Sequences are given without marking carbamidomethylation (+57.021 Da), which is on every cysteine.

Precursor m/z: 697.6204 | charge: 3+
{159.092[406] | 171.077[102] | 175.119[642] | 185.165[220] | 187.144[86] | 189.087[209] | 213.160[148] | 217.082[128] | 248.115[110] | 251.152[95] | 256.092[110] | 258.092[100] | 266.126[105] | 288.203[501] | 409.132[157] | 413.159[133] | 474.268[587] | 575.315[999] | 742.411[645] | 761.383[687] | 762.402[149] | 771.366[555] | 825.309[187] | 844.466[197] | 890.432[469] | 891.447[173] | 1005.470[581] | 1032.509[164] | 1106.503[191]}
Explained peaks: 159.09 imm(W); 175.12 y1; 189.09 int TD-CO; 217.08 int TD; 248.12 b2-H2O; 258.09 int CP; 266.13 b2; 288.20 y2; 409.13 b3-NH3; 413.16 b7^2+; 474.27 y4; 575.32 y5; 761.38 y6; 825.31 b7; 890.43 y7; 1005.47 y8; 1106.50 y9
Plausible peptides:
1) QHCPCAACTDEWTGELR - very strong
PTMs: only the fixed ones
Molecular formula: C84H127N27O30S3
Calculated monoisotopic mass: 2089.8404 Da
Backbone bonds with an ion: 10 of 16
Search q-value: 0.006
Neutral mass: 2089.839 Da
Residues whose order the peaks leave open: Q1-H2, C3-A7, G14-E15

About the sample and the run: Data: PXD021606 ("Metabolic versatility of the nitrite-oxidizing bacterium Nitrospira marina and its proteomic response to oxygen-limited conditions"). The sample was sourced from Nitrospira marina Nb-295. Conditions of this sample: strain: Nb-295; material: cells. Proteins were cut into peptides with trypsin. The experiment used Q Exactive as its mass spectrometer.